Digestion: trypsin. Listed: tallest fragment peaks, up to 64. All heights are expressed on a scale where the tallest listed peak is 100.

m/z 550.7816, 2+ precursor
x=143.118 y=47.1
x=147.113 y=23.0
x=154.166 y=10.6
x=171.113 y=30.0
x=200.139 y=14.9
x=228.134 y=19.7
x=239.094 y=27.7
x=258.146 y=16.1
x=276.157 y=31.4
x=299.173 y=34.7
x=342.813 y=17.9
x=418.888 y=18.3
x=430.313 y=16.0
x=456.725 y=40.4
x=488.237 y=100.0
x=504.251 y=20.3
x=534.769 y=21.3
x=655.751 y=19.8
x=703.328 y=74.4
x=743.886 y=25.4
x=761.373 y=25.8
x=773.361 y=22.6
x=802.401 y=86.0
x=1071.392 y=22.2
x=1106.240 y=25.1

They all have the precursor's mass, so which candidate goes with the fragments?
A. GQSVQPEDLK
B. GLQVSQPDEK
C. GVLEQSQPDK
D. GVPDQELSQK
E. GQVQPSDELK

(B)
b and y ions matched: 1 for A, 7 for B, 1 for C, 1 for D and 1 for E.

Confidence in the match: high
Peak annotations: {"143.118": "a2", "147.113": "y1", "171.113": "b2", "200.139": "int. QV-CO", "228.134": "int. QV", "258.146": "y2-H2O", "276.157": "y2", "299.173": "b3", "456.725": "y8-H2O++", "488.237": "y4", "703.328": "y6", "802.401": "y7"}